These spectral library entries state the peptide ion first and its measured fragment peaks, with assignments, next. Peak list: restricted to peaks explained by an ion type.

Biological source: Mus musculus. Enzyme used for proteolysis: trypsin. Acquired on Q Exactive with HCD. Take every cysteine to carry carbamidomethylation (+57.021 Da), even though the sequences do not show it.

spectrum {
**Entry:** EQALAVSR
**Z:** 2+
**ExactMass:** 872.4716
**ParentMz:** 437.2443
72.0811	15% "imm. V"
84.0446	41% "imm. E-H2O"
86.0967	90% "imm. L/I"
101.0712	3% "imm. Q"
102.0551	30% "a1"
112.0870	4% "imm. R-NH3"
143.1178	5% "internal AV-CO"
157.1083	1% "y1-H2O"
157.1335	16% "internal AL-CO"
158.0922	6% "y1-NH3"
171.1124	2% "internal AV"
175.1189	27% "y1"
185.1286	13% "internal AL"
187.1078	2% "internal VS"
230.1135	1% "a2"
240.0979	83% "b2-H2O"
241.0798	9% "b2-NH3"
245.1243	14% "y2-NH3"
256.1655	7% "internal ALA"
258.1082	14% "b2"
258.1450	2% "internal AVS"
262.1509	34% "y2"
273.1736	2% "y5^2"
311.1352	62% "b3-H2O"
329.1449	6% "b3"
343.2088	2% "y3-H2O"
344.1919	4% "y3-NH3"
355.2348	1% "internal ALAV"
361.2196	41% "y3"
363.7174	8% "y7-H2O^2"
414.2420	2% "y4-H2O"
415.2322	2% "y4-NH3"
424.2197	10% "b4-H2O"
432.2568	100% "y4"
495.2554	3% "b5-H2O"
528.3136	2% "y5-NH3"
545.3412	44% "y5"
616.3782	73% "y6"
727.4130	4% "y7-NH3"
}
Est. probability: 0.99